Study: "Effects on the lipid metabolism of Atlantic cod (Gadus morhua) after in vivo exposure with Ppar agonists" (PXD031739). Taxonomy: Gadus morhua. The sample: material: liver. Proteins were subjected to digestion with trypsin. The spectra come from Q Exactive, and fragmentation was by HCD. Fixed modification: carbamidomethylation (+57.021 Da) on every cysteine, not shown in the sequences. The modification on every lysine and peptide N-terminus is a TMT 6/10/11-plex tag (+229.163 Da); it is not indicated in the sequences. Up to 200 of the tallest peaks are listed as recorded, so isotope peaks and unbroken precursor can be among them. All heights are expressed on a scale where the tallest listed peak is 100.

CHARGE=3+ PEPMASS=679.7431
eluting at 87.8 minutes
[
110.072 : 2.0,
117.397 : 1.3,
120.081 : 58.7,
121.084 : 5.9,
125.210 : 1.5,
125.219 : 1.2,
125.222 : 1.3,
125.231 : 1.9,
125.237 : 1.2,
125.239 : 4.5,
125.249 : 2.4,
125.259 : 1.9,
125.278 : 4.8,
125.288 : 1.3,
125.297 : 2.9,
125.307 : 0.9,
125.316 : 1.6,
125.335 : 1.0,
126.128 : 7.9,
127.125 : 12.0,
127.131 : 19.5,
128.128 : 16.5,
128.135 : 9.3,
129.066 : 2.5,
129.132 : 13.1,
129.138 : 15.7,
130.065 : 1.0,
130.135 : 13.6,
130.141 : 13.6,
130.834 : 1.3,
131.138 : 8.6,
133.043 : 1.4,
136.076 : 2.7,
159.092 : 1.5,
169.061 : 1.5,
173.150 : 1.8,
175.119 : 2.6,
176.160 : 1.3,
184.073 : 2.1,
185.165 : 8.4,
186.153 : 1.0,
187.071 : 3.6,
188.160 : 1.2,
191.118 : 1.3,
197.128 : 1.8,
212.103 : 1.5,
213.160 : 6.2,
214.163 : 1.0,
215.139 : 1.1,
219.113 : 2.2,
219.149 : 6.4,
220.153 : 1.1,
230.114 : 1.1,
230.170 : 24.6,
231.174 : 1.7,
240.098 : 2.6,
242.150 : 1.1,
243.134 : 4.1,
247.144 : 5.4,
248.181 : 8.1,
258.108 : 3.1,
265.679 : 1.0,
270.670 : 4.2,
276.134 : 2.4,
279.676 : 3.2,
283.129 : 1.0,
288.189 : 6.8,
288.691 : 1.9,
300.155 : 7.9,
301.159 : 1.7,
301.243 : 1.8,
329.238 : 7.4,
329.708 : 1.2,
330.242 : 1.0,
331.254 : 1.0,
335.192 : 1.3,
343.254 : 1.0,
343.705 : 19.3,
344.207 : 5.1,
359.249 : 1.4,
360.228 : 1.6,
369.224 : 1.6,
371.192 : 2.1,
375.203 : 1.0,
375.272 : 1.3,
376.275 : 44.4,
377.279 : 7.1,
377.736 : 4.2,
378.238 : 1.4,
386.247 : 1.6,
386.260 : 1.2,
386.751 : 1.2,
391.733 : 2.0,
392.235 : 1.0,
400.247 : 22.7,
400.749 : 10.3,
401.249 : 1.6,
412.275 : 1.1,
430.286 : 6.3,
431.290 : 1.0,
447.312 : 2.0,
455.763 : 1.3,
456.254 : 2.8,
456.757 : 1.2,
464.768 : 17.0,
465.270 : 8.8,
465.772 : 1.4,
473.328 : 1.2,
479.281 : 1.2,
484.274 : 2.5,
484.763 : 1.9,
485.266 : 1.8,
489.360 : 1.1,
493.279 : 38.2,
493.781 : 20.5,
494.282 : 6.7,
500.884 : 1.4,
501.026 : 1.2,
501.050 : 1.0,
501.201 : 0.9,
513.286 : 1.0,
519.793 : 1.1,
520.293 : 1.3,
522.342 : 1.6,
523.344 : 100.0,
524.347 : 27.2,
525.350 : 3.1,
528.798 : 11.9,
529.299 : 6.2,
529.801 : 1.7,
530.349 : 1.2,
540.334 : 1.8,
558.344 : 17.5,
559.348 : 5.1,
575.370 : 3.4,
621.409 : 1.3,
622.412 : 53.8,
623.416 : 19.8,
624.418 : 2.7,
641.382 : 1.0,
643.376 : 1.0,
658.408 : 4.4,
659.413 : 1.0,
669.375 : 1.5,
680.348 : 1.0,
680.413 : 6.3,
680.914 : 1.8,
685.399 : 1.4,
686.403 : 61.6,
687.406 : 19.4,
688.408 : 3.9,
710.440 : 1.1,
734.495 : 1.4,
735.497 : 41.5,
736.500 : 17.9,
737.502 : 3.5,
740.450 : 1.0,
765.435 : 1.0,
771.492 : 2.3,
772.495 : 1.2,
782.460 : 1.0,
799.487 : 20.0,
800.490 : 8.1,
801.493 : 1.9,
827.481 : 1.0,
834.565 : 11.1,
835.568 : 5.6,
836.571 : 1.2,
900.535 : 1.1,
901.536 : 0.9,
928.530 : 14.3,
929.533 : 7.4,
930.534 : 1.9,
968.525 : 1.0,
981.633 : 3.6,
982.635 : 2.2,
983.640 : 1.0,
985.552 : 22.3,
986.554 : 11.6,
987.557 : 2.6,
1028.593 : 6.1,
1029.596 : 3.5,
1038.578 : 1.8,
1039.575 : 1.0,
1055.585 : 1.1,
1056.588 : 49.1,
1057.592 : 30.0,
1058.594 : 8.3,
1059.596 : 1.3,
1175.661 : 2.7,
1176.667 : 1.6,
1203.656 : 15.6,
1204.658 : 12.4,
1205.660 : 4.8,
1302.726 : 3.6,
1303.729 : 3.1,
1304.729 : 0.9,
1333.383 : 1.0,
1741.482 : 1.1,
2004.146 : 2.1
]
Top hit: VTQQLEGAFVLVFK - 99%
Precursor error: -0.1 ppm | Intensity explained: 76% | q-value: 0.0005 | Species: Gadus morhua | Measured neutral mass: 2036.207 Da | Residues the ladder does not order: none
Identified fragments: 523.344 y2 | 686.403 b4 | 120.081 immonium F | 622.412 y3 | 1056.588 b8 | 376.275 y1 | 735.497 y4 | 1057.592 b8 iso1 | 524.347 y2 iso1 | 230.170 cleaved tag | 985.552 b7 | 799.487 b5 | 623.416 y3 iso1 | 127.131 tag reporter | 687.406 b4 iso1 | 736.500 y4 iso1 | 558.344 b3 | 128.128 tag reporter | 129.138 tag reporter | 1203.656 b9 | 928.530 b6 | 130.141 tag reporter | 130.135 tag reporter | 129.132 tag reporter | 1204.658 b9 iso1 | 127.125 tag reporter | 986.554 b7 iso1 | 834.565 y5 | 128.135 tag reporter | 131.138 tag reporter | 185.165 int. VL-CO | 1058.594 b8 iso2 | 800.490 b5 iso1 | 300.155 int. LEG | 126.128 tag reporter | 929.533 b6 iso1 | 329.238 b1 | 377.279 y1 iso1 | 219.149 int. FV-CO | 430.286 b2 | 213.160 int. VL | 1028.593 a8 | 121.084 immonium F iso1 | 835.568 y5 iso1 | 247.144 int. FV | 559.348 b3 iso1 | 1205.660 b9 iso2 | 658.408 a4 | 243.134 int. LE | 688.408 b4 iso2 | 1302.726 b10 | 981.633 y6 | 187.071 int. EG | 737.502 y4 iso2 | 1029.596 a8 iso1 | 525.350 y2 iso2 | 258.108 int. EGA | 1303.729 b10 iso1 | 624.418 y3 iso2 | 1175.661 a9 | 240.098 int. EGA-H2O | 987.557 b7 iso2 | 129.066 int. GA | 276.134 int. GAF | 771.492 a5 | 219.113 int. AF | 982.635 y6 iso1 | 371.192 int. QLE | 930.534 b6 iso2 | 801.493 b5 iso2 | 540.334 b3-H2O | 1038.578 b8-H2O | 301.243 a1 | 301.159 int. LEG iso1 | 231.174 cleaved tag iso1 | 1176.667 a9 iso1 | 360.228 int. FVL | 169.061 int. EG-H2O | 212.103 int. TQ-H2O | 669.375 b4-NH3 | 359.249 y1-NH3 | 191.118 int. AF-CO | 1059.596 b8 iso3 | 772.495 a5 iso1 | 530.349 a3 | 836.571 y5 iso2 | 230.114 int. TQ | 215.139 int. LE-CO | 900.535 a6 | 412.275 b2-H2O | 242.150 int. QL | 220.153 int. FV-CO iso1 | 782.460 b5-NH3 | 659.413 a4 iso1 | 214.163 int. VL iso1 | 1039.575 b8-H2O iso1 | 330.242 b1 iso1 | 968.525 b7-NH3 | 375.203 int. GAFV | 983.640 y6 iso2 | 431.290 b2 iso1 | 901.536 a6 iso1 | 1304.729 b10 iso2